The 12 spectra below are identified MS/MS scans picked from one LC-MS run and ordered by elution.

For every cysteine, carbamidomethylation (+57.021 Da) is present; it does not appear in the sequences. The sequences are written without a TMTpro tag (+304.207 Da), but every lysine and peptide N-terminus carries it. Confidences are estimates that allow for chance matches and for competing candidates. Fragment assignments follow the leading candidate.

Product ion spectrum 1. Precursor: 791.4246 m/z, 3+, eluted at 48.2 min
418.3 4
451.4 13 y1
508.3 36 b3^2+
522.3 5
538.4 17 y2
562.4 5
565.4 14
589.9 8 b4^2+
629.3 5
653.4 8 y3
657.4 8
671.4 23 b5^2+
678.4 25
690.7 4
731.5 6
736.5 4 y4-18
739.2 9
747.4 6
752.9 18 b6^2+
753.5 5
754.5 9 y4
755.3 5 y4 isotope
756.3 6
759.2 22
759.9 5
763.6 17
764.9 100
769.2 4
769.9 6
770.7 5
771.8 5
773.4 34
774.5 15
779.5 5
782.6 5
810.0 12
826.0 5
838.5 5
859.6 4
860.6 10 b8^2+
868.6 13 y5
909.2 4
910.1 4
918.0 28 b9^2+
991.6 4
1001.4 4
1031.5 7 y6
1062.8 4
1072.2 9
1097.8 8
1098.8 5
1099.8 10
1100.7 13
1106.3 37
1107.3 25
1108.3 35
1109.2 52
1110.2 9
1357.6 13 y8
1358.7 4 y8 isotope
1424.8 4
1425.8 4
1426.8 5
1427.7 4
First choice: KYDYYYNTDSK (0.99)

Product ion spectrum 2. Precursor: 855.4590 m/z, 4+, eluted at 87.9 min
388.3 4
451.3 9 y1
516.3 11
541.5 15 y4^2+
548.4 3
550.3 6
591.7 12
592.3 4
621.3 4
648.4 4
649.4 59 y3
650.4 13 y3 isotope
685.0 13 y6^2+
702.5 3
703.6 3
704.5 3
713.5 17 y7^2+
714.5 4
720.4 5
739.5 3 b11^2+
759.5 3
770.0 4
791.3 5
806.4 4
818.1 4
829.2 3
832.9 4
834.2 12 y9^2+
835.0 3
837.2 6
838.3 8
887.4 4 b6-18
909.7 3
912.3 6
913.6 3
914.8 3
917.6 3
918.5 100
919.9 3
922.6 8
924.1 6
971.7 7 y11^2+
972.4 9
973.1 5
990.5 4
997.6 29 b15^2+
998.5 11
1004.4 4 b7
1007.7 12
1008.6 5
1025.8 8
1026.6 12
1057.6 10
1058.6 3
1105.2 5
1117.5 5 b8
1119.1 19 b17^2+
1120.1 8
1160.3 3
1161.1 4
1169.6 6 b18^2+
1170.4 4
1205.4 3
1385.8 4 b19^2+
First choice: DLGVTDVLCEACDQLGWTKPTK (0.99)

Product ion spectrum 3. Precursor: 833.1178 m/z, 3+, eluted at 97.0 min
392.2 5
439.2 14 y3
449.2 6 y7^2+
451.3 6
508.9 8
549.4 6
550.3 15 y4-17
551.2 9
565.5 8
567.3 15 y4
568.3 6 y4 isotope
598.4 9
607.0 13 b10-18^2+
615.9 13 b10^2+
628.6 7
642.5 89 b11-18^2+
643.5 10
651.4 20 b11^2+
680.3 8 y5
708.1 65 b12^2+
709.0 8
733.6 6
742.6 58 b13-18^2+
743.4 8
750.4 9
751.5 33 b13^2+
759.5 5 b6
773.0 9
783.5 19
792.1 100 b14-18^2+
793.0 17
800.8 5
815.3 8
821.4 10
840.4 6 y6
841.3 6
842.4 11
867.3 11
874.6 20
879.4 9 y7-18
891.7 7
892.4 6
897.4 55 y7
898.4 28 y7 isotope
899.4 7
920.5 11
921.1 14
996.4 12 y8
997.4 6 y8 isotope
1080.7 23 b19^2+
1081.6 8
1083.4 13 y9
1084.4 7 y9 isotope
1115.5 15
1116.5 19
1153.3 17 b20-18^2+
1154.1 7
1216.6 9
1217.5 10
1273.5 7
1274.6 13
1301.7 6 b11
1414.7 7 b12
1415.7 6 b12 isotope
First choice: GLGGAVQELTALSVGCIQTYR (0.90)

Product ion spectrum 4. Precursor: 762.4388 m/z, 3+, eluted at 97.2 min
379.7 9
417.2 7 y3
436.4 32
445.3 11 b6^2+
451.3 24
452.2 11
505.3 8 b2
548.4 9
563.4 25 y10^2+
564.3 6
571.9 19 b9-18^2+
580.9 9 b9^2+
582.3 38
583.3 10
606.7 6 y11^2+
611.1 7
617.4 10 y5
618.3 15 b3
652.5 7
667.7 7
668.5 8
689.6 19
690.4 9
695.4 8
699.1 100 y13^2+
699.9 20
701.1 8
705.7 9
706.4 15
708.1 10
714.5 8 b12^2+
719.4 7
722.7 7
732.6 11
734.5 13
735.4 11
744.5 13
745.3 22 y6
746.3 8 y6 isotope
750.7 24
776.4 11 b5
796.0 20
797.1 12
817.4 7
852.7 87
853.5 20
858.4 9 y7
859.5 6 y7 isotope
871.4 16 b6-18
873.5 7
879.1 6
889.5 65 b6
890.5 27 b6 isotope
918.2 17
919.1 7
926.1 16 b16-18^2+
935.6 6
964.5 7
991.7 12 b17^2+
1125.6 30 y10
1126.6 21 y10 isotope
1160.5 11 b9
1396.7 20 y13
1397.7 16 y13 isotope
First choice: EALASLPSSPGLLQSLLER (0.99)

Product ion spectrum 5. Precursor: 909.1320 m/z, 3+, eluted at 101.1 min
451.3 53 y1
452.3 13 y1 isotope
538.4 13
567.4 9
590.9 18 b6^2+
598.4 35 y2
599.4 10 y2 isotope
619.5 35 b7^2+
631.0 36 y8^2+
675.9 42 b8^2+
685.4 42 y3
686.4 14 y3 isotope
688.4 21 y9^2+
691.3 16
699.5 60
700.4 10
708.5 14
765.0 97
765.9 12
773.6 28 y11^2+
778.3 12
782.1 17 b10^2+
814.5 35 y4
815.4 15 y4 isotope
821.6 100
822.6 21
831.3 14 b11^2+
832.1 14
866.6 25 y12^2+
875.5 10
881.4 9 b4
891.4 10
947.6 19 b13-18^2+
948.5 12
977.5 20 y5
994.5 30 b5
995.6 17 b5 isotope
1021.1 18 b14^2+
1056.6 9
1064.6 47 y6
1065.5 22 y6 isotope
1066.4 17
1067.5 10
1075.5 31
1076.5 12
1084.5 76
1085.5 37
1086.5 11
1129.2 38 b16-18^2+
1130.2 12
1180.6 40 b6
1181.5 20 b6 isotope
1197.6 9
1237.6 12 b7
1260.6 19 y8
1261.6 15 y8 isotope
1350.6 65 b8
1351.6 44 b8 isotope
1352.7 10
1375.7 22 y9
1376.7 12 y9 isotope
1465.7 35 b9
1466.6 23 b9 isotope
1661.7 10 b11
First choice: WTECLWGIDPVSYESFK (0.99)

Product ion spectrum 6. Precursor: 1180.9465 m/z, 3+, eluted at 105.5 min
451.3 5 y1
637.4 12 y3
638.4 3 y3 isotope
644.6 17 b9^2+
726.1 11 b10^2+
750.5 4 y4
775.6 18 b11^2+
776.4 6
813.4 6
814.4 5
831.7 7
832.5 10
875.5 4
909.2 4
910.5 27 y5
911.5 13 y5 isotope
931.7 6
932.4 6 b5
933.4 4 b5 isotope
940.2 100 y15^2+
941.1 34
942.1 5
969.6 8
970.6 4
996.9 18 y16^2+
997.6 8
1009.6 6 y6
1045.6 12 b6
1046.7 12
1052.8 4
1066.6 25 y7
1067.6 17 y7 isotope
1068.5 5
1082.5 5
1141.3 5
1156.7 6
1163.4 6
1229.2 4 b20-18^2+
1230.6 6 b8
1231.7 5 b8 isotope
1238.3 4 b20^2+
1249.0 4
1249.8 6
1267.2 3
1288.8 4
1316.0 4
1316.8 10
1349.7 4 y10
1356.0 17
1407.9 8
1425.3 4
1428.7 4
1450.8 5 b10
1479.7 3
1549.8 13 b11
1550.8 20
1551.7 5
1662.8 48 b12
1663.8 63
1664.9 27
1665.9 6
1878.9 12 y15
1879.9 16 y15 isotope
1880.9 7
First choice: TFDTYIGQGYVIPGMDEGLLGVCIGEK (0.99)

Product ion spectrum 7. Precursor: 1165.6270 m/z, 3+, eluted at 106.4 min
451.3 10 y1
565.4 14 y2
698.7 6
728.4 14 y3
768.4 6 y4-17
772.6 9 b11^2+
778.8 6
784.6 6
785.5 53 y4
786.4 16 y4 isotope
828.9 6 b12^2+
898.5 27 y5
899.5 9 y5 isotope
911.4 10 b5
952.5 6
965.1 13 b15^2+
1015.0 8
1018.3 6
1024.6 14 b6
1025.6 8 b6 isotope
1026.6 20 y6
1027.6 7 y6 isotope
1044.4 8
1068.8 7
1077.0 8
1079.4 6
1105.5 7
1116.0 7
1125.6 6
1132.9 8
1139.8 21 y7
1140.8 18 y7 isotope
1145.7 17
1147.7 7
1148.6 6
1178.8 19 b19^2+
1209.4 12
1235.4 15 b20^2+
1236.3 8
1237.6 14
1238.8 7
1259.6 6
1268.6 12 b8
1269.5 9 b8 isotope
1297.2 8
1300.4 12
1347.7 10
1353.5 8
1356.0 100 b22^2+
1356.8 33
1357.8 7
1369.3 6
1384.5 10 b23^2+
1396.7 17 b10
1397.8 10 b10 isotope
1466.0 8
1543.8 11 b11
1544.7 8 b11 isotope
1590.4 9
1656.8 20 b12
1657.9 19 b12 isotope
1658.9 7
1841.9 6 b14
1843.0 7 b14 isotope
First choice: NEISYIEDGAFLGQSSLQVLQLGYNK (0.99)

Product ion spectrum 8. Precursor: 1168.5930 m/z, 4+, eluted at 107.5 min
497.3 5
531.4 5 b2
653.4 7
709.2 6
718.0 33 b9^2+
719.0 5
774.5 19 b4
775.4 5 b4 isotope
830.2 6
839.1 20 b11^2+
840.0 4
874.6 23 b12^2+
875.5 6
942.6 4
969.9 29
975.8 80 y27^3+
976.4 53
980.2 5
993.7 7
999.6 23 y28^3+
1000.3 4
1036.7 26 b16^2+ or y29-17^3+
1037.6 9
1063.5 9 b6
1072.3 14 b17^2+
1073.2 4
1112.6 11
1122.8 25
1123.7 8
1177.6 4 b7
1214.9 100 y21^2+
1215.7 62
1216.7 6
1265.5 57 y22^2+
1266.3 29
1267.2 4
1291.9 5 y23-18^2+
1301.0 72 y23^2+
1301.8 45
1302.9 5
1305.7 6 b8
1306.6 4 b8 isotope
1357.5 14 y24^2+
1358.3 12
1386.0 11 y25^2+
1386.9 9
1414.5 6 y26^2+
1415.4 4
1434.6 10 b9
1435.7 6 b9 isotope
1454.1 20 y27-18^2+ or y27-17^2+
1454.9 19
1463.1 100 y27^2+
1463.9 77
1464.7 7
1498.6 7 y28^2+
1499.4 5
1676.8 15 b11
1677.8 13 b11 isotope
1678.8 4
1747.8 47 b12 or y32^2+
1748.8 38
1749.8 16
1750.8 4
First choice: LLDQCENQELEAPGGIATPPVYGQLLALYLLHNDM[+15.9949]NNAR (0.90)

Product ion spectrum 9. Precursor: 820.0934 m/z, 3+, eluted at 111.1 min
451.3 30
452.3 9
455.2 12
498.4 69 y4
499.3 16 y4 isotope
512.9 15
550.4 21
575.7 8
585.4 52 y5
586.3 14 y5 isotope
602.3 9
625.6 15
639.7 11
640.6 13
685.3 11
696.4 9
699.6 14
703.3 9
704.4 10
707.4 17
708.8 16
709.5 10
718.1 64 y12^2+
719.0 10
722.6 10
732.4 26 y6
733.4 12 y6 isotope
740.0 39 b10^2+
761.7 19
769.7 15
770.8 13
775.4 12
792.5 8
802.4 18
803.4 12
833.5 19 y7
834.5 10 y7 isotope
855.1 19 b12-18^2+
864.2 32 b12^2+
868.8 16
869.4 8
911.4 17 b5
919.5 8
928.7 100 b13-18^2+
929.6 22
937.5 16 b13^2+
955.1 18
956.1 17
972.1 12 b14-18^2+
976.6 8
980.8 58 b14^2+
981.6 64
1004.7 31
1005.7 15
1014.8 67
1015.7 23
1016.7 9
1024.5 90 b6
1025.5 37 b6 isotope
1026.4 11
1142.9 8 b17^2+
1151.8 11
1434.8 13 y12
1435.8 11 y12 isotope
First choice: M[+15.9949]GESWIPEDLFTFSPILR (0.90)

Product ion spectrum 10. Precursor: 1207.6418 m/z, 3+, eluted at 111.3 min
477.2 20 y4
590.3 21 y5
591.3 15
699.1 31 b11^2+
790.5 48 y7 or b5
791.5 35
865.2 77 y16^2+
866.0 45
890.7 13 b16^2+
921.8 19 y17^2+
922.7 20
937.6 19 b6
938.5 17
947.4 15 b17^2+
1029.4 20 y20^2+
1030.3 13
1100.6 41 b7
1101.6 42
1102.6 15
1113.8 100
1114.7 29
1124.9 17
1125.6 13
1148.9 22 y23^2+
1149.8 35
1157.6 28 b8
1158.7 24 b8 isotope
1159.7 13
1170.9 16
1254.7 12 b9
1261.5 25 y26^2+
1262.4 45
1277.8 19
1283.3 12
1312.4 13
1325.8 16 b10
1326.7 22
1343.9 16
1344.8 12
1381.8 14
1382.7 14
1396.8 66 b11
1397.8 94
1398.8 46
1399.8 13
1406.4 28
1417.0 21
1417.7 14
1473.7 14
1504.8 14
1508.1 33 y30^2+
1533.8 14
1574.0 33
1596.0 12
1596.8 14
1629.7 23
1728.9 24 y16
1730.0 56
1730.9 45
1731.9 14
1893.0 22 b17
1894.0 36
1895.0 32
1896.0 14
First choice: EATALFYGPAAPASGALPEGQVDSLLSIISSQR (0.90)

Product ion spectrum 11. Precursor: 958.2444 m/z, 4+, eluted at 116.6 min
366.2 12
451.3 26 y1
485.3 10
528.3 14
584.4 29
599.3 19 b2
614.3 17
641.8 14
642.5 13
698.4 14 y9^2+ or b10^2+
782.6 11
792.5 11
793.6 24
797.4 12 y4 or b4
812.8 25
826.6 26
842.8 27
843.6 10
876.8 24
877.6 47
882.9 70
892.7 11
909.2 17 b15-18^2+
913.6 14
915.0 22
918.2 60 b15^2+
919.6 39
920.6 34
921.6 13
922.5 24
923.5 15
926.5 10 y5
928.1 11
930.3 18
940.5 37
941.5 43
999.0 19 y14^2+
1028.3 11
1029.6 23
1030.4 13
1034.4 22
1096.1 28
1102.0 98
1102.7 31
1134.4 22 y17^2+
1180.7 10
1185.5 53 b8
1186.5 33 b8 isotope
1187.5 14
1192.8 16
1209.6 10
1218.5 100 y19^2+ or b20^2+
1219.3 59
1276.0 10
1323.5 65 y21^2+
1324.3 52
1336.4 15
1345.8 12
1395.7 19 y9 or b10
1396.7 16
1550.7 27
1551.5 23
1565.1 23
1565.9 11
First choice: MYPTDDSAPLPAGTLDQPLFEVIQEAM[+15.9949]QK (0.90)

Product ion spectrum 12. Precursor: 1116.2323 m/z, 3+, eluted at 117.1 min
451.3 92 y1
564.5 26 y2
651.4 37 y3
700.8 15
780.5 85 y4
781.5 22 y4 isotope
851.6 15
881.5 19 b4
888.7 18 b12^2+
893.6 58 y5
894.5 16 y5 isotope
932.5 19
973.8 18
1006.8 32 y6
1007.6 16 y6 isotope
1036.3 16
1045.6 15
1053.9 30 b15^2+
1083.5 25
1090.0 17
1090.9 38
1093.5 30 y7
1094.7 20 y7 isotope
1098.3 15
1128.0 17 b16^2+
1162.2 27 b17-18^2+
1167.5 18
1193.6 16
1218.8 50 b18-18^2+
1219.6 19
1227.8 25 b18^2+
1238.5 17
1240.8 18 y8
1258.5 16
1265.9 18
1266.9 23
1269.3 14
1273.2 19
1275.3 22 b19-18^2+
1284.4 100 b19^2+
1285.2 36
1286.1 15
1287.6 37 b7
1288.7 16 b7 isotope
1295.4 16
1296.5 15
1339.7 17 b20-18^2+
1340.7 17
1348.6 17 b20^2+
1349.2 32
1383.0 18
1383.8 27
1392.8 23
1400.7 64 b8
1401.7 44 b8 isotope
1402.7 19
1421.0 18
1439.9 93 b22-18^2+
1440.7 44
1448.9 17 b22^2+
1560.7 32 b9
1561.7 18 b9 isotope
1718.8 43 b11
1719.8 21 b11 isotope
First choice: WNYLDQYICSAGSEDFSLIESLK (0.99)

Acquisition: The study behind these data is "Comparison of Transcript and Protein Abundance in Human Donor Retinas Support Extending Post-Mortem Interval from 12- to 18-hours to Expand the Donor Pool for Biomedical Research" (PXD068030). Biological source: Homo sapiens. Retina punches were lysed in SDS/TEAB by bead beating and sonication, then S-Trap trypsin digested and TMTpro 16-plex labelled. The mixture was split into 20 online high-pH fractions, then run on low-pH 140-min RP LC on an Orbitrap Eclipse with SPS-MS3. Peptides were produced with trypsin as the protease. For these measurements the instrument was Orbitrap Eclipse and fragmentation was done by CID. Low-resolution MS/MS; allow 0.5 m/z on fragment masses.